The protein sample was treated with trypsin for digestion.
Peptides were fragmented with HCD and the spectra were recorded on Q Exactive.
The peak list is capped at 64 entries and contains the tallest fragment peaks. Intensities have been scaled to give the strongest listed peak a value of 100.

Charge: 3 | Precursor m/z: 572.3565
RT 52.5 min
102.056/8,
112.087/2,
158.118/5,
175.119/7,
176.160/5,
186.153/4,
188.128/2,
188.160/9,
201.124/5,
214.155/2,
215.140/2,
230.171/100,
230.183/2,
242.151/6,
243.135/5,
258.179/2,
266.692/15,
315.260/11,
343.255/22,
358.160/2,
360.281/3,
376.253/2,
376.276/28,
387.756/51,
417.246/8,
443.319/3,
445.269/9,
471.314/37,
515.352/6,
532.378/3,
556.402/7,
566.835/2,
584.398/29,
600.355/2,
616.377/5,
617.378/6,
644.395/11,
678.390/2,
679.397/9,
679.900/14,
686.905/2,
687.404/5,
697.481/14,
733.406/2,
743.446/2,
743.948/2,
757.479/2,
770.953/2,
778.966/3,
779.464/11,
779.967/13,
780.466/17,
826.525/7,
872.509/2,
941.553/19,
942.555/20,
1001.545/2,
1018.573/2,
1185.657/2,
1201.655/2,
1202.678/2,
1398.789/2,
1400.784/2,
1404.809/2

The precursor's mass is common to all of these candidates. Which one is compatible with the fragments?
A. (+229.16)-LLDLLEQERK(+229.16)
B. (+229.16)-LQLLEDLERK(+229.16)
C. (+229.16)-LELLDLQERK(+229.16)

Option B.

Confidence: firm, 99%
Explained peaks: 230.17 [cleaved tag] | 387.76 [y4(2+)] | 471.31 [b2] | 584.40 [b3] | 376.28 [y1] | 343.26 [b1] | 942.56 [b6 iso1] | 941.55 [b6] | 266.69 [y2(2+)] | 697.48 [b4] | 315.26 [a1] | 644.40 [y3-17] | 445.27 [y5(2+)] | 102.06 [immonium E] | 556.40 [a3] | 826.53 [b5] | 515.35 [y2-17] | 242.15 [int QL] | 243.14 [int LE] | 443.32 [a2] | 532.38 [y2] | 215.14 [int LE-28] | 678.39 [y9-17(2+)] | 1018.57 [y6] | 757.48 [y4-17] | 358.16 [int LED] | 112.09 [immonium R-17] | 1001.55 [y6-17] | 686.91 [y9(2+)] | 214.16 [int QL-28] | 872.51 [y5-17] | 258.18 [y2-17(2+)]